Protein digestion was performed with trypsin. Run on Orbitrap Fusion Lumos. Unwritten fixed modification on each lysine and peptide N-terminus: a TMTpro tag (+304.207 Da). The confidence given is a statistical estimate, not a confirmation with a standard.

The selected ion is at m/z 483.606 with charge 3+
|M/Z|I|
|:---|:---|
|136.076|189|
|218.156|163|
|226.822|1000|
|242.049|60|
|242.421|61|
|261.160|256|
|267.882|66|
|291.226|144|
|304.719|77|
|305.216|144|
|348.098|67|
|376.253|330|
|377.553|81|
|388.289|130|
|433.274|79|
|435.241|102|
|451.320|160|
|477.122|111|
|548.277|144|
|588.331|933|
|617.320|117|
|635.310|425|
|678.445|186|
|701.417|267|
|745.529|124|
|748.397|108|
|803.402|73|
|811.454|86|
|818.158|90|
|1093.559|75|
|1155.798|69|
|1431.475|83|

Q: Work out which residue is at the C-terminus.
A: Arginine (R).

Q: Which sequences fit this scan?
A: APDILSNATSR
Estimated confidence: 99%
Other candidates: -

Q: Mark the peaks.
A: 588.331 = b3 | 635.310 = y6 | 376.253 = b1 | 701.417 = b4 | 305.216 = intact tag | 548.277 = y5 | 748.397 = y7